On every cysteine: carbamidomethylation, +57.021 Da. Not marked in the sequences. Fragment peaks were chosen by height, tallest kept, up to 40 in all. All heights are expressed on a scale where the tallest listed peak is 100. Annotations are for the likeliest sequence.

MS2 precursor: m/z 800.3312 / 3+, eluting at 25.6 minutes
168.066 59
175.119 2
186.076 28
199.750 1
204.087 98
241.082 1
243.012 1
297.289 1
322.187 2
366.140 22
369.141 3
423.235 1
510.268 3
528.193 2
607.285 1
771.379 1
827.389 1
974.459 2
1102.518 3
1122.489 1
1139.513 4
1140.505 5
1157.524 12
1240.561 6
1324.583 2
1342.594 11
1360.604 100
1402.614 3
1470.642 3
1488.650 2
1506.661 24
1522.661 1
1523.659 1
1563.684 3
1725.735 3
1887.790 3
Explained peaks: HexNAc-2H2O 168.066 | y1 175.119 | HexNAc-H2O 186.076 | HexNAc 204.087 | b2-18 241.082 | y2 322.187 | HexHexNAc 366.140 | b3-18 369.141 | y3 423.235 | y4 510.268 | Hex2HexNAc 528.193 | y5-17 607.285 | y6 771.379 | Y0 1157.524 | Y1 1360.604 | Y1+Fuc 1506.661 | Y2 1563.684 | Y3 1725.735 | Y4 1887.790
Putative peptide: EEQFN(HexNAc3Hex3Fuc1)STFR (90%)
Modifications: an N-glycan of composition HexNAc3Hex3Fuc1 on N5
Monoisotopic mass: 2397.9694 Da
Intensity explained: 88%
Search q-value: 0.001
Protein match: Immunoglobulin heavy constant gamma 2 (IGHG2, P01859)
Measured neutral mass: 2397.972 Da
Residues the ladder does not order: E1-Q3, F4-N5

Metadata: The analysed material came from Homo sapiens. Sample details: strain: U2OS expressing HA-RelA; material: HA-RelA immunoprecipitate from cell lysate; genotype: stable HA-RelA expression; extract: TiO2 phosphopeptide enrichment; medium: DMEM with 10% fetal bovine serum. Protease for the digest: trypsin. How were the spectra acquired? On Q Exactive HF, using CID.